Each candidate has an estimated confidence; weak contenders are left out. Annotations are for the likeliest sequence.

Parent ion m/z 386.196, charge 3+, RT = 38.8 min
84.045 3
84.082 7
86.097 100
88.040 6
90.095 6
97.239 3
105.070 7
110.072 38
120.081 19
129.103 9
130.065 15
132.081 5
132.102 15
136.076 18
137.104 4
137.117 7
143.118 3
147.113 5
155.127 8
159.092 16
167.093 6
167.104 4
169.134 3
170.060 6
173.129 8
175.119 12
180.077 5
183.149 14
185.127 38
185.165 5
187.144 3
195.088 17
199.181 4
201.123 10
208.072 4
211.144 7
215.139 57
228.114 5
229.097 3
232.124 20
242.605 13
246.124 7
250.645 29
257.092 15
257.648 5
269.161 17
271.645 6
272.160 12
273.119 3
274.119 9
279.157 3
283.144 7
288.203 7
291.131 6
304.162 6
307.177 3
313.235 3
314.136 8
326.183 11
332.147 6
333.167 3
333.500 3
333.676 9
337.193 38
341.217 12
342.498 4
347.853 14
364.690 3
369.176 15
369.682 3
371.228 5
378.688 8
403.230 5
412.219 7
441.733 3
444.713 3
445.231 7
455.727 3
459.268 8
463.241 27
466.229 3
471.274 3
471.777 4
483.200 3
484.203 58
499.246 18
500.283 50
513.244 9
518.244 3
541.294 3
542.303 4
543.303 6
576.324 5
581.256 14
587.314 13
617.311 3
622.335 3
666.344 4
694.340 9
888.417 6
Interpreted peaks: 132.102 y(1); 269.161 y(2); 326.183 y(3); 463.241 y(4); 232.124 y(4)^2; 576.324 y(5); 337.193 y(6)^2; 347.853 y(9)^3; 369.176 b(3); 484.203 b(4); 242.605 b(4)^2; 581.256 b(5); 291.131 b(5)^2; 694.340 b(6); 888.417 b(8); 444.713 b(8)^2; 513.244 b(9)^2; 445.231 y(4)-H2O; 88.040 a(1); 666.344 a(6); 332.147 internal HGH; 466.229 internal SR[Label:13C(6)15N(4)]DP; 86.097 imm. L/I; 110.072 imm. H
Candidates, best first:
1. DSR[Label:13C(6)15N(4)]DPLHGHL: 0.99
Molecular formula: C42[13C]6H75N13[15N]4O16; Explained intensity: 40%; Bonds covered: 8 of 9; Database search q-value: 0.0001; Order taken from the database: S2-R3

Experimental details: Sample: Drosophila melanogaster. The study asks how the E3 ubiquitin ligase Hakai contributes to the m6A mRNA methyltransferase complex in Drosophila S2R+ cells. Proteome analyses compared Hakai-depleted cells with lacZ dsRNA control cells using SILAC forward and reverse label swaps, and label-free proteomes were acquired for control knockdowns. Experimental condition: strain: S2R+; material: cells; silac mix: Hakai knockdown (heavy) vs lacZ control knockdown (light), forward. Proteins were digested with trypsin. MS instrument: Q Exactive Plus | fragmentation: HCD.